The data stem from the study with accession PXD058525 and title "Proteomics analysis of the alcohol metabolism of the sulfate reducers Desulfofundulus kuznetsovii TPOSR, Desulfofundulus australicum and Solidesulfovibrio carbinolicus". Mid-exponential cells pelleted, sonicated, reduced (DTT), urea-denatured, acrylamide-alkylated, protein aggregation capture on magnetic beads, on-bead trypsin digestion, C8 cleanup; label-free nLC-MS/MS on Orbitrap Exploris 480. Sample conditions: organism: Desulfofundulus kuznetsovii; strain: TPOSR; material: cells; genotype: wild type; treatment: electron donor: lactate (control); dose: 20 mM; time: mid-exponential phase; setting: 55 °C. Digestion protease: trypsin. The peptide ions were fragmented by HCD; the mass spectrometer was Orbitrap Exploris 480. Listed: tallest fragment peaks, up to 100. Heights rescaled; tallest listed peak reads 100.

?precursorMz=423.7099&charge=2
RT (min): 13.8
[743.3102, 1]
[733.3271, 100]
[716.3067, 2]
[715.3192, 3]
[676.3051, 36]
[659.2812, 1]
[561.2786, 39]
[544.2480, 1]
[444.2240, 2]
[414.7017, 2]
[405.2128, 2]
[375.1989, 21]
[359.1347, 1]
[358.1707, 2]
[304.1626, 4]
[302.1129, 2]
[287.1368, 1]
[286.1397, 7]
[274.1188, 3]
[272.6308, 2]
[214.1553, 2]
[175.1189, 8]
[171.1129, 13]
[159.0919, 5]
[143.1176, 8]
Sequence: LGDWAER (confidence 0.99)
Modified residues: none | Calculated mass: 845.4032 Da | Mass error: +2.5 ppm
Interpreted peaks: y(6) = 733.3271, y(4) = 561.2786, y(5) = 676.3051, y(3) = 375.1989, b(2) = 171.1129, y(1) = 175.1189, a(2) = 143.1176, b(3) = 286.1397, imm(W) = 159.0919, y(2) = 304.1626, int(DW-28) = 274.1188, y(6)-18 = 715.3192, precursor-18^2 = 414.7017, y(6)-17 = 716.3067, y(3)-17 = 358.1707, int(DW) = 302.1129, y(4)-17^2 = 272.6308, y(4)-17 = 544.2480, y(5)-17 = 659.2812, y(2)-17 = 287.1368, int(GDW) = 359.1347